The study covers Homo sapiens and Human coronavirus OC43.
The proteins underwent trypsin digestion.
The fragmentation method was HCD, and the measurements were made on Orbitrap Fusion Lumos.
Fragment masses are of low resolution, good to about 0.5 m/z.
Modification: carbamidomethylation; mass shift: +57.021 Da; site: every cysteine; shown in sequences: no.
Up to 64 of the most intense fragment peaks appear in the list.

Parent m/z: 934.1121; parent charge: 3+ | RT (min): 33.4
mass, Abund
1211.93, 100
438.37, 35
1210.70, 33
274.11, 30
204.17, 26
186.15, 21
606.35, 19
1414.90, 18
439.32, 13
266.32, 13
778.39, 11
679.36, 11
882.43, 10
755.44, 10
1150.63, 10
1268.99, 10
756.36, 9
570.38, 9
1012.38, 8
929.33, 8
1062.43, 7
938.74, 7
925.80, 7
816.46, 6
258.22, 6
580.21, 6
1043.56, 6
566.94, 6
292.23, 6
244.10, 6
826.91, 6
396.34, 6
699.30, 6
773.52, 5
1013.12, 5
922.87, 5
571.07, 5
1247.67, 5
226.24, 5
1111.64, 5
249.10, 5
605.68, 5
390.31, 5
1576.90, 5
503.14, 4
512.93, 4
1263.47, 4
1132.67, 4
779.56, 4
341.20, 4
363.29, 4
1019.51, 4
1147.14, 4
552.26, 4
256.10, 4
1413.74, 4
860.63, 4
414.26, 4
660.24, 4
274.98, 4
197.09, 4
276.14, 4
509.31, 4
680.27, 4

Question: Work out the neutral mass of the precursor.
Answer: 2799.314 Da, where the mass equals 3 times (m/z − 1.00728).

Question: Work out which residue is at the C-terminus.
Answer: Lysine [K].

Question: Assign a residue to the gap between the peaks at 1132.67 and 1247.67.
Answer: The spacing comes out at 115.00. That corresponds to aspartate (D), residue mass 115.03.

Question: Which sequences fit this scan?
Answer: HQDQAVVFGVDDNQDYNRPVINEK
Match confidence: 0.99

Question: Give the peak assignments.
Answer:
- b2-NH3, 249.10
- y2-H2O, 258.22
- b2, 266.32
- b3-H2O, 363.29
- y3, 390.31
- b4, 509.31
- y9 2+, 566.94
- b5, 580.21
- b6, 679.36
- b6 isotope, 680.27
- b7, 778.39
- b7 isotope, 779.56
- y14 2+, 860.63
- y16 2+, 938.74
- y17 2+, 1012.38
- y9, 1132.67
- y21 2+, 1210.70
- y10, 1247.67
- b22 2+, 1263.47

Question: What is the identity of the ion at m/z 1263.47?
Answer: m/z 1263.47 = b22 2+; the first 22 residues (HQDQAVVFGVDDNQDYNRPVIN), charge 2+.